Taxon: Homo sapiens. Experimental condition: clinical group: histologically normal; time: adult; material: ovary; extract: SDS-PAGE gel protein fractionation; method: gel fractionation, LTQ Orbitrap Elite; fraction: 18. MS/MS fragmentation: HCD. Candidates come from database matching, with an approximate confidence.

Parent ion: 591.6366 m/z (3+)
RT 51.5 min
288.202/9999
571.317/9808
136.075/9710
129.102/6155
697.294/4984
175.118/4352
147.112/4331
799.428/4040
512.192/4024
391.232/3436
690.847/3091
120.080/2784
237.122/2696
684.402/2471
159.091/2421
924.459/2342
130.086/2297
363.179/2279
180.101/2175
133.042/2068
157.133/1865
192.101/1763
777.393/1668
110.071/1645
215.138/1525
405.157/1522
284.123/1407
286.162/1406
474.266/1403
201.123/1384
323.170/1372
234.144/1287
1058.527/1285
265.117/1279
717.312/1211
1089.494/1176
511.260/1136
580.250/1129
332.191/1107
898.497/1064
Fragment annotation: 175.118 -> y(1) | 288.202 -> y(2) | 474.266 -> y(4) | 571.317 -> y(5) | 286.162 -> y(5)(2+) | 684.402 -> y(6) | 799.428 -> y(7) | 898.497 -> y(8) | 1058.527 -> y(9) | 690.847 -> y(12)(2+) | 265.117 -> b(2) | 1089.494 -> b(9) | 237.122 -> a(2) | 284.123 -> int PAD | 323.170 -> int PPQ | 697.294 -> int PPQC[Carbamidomethyl]VD | 133.042 -> C(cam) immonium | 136.075 -> Y immonium
Sequence: YTKPPQC[Carbamidomethyl]VDIPADLR [very strong, 99%]
Molecular formula: C78H125N21O24S
Calculated mass: 1771.8927 Da
Precursor mass error: -2.7 ppm
Intensity explained: 56%
Protein match: Secreted frizzled-related protein 1 (SFRP1, Q8N474)
Species: Homo sapiens
Observed mass: 1771.888 Da